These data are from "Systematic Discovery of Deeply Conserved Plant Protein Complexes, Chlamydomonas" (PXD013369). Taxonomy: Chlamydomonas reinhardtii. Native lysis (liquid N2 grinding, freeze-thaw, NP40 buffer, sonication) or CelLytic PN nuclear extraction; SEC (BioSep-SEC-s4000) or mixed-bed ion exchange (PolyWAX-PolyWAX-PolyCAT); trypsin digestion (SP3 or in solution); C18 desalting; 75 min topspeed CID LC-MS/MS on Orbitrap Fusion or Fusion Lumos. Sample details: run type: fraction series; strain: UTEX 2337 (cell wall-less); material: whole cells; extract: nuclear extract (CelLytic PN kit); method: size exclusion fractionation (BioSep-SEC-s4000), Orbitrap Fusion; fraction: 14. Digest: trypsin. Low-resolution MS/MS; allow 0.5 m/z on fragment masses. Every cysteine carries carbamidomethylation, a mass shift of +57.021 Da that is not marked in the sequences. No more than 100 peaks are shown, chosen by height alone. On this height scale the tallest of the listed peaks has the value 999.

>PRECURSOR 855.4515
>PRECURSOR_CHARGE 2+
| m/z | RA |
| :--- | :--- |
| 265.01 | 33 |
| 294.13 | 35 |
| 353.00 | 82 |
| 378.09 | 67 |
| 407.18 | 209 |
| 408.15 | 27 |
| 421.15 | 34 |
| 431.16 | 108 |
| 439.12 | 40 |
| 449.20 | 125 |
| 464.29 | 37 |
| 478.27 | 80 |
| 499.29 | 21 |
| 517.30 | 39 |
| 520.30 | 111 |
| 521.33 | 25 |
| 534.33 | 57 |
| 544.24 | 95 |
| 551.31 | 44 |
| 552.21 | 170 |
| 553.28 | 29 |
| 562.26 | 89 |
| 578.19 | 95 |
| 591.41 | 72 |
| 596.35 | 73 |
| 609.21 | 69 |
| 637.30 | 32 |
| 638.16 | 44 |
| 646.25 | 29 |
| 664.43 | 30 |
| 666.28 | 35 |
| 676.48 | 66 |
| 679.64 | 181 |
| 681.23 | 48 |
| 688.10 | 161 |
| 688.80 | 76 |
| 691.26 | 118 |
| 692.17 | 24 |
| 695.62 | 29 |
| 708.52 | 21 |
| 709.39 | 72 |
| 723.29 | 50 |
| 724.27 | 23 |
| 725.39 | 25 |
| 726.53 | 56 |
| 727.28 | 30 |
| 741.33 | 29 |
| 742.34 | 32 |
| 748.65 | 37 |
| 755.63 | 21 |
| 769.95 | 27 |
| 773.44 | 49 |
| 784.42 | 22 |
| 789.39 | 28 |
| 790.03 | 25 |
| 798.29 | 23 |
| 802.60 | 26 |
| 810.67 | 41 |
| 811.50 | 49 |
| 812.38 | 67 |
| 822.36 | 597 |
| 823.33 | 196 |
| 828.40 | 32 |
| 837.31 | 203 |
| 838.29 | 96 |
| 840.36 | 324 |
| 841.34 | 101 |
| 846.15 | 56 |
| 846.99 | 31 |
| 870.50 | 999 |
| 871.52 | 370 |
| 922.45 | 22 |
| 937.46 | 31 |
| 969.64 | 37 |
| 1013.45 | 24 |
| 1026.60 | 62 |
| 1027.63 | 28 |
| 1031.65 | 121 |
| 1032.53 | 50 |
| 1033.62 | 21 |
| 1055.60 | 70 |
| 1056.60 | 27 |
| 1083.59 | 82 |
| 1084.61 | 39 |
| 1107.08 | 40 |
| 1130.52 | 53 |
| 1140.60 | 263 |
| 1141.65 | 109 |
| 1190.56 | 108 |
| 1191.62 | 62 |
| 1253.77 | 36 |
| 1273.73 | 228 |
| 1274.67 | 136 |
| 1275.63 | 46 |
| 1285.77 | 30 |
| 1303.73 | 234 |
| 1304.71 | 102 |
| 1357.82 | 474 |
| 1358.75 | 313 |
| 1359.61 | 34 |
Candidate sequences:
  GGGGGGGGLGGGVPPGVLPYK, 99%
Formula: C76H120N22O23; Error: -0.7 ppm; Bonds covered: 10 of 20; Observed mass: 1708.888 Da
Ion assignments: y3 = 407.18, y4 = 520.30, y6 = 676.48, y7 = 773.44, y8 = 870.50, y9 = 969.64, y10 = 1026.60, y11 = 1083.59, y12 = 1140.60, y13 = 1253.77, b12 = 741.33, b13 = 840.36, b14 = 937.46, b17 = 1190.56, b18 = 1303.73, b8-H2O = 439.12, b9-H2O = 552.21, b10-H2O = 609.21, b11-H2O = 666.28, b12-H2O = 723.29, b13-H2O = 822.36, a13 = 812.38, y3 isotope = 408.15, y4 isotope = 521.33, b9-H2O isotope = 553.28, b12-H2O isotope = 724.27, b13-H2O isotope = 823.33, b13 isotope = 841.34, y8 isotope = 871.52, y10 isotope = 1027.63, y11 isotope = 1084.61, y12 isotope = 1141.65, b17 isotope = 1191.62, b18 isotope = 1304.71